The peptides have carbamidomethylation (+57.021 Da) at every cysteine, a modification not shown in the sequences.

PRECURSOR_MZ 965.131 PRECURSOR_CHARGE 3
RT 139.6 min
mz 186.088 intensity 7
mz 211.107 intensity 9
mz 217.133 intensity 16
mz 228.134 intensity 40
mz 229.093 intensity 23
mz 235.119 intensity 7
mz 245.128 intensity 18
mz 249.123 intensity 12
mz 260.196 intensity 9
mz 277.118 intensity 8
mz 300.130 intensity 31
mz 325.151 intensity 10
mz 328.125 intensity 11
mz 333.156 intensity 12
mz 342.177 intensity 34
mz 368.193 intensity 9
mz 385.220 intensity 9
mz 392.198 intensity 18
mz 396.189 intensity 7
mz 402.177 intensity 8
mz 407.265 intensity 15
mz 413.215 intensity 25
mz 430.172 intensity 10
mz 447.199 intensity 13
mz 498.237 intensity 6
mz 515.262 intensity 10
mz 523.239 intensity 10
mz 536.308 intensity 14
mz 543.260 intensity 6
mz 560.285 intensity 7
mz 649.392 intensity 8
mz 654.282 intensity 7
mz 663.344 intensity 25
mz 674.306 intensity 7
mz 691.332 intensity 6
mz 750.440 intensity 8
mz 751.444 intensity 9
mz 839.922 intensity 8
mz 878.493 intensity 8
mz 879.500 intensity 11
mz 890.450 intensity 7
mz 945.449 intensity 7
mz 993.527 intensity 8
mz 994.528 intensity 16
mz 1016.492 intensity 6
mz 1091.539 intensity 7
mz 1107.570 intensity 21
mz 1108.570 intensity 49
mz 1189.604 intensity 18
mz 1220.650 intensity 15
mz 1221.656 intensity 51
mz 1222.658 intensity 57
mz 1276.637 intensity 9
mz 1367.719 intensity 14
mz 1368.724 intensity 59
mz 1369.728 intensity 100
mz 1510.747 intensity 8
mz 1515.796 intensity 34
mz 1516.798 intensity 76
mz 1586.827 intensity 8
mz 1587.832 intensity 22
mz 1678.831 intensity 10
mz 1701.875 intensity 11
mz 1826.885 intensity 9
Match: FEPFFMMIATPAPHSPWTAAPQYQK - 0.90
Formula: C138H193N31O34S2; Monoisotopic mass: 2892.3768 Da; Bond coverage: 7 of 24; Peptide ends: one end was not made by the enzyme; Residues whose order the peaks leave open: F1-E2, P3-A9, P11-A12, P13-H14, P16-A20, P21-K25
Peak assignments:
y5+	663.34
y10+	1189.60
y11+	1276.64
y13+	1510.75
y15+	1678.83
y15++	839.92
y16++	890.45
b2+	277.12
y3-NH3++	211.11
a2+	249.12

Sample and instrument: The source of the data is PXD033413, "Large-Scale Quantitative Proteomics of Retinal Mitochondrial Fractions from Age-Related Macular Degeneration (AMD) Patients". Sample species: Homo sapiens. The sample: material: retinal pigment epithelium, organelle-enriched fraction; clinical group: no AMD (Minnesota Grading System stage 1). Digestion: trypsin. Instrument: Orbitrap Fusion Lumos.